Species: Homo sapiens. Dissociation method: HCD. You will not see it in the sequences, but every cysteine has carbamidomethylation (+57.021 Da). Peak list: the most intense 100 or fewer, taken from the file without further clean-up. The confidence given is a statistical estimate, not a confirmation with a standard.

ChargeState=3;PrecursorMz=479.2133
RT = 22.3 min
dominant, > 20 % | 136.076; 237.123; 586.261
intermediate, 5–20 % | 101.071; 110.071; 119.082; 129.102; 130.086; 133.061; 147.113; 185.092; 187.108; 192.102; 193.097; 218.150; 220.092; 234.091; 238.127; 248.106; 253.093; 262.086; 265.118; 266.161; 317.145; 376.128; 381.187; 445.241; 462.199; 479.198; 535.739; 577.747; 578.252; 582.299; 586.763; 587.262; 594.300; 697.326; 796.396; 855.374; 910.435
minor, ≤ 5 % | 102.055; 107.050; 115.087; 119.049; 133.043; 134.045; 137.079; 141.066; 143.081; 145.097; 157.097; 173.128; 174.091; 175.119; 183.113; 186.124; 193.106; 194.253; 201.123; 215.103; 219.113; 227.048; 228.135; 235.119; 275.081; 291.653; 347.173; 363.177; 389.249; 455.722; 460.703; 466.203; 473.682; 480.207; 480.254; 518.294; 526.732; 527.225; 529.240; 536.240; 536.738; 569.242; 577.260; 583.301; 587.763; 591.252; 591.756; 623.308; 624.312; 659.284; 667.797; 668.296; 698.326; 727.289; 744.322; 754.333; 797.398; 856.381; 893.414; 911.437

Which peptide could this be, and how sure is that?
TYTCNVDHKPSN
Conf.: 99%

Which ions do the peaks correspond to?
133.061	y1
220.092	y2
317.145	y3
445.241	y4
582.299	y5
291.653	y5^2
697.326	y6
796.396	y7
910.435	y8
455.722	y8^2
535.739	y9^2
586.261	y10^2
667.797	y11^2
265.118	b2
893.414	y8-17
526.732	y9-18^2
527.225	y9-17^2
577.260	y10-18^2
577.747	y10-17^2
659.284	y11-17^2
237.123	a2
157.097	internal PS-28
185.092	internal PS
187.108	internal VD-28
215.103	internal VD
234.091	internal TC-28
253.093	internal DH
262.086	internal TC
266.161	internal HK
275.081	internal CN
376.128	internal TCN
381.187	internal DHK
466.203	internal NVDH
480.254	internal VDHK
110.071	imm. H
133.043	imm. C(cam)
136.076	imm. Y
137.079	imm. Y iso1
238.127	a2 iso1
536.240	y9^2 iso1
536.738	y9^2 iso2
578.252	y10-17^2 iso1
583.301	y5 iso1
586.763	y10^2 iso1
587.262	y10^2 iso2
587.763	y10^2 iso3
698.326	y6 iso1
797.398	y7 iso1
911.437	y8 iso1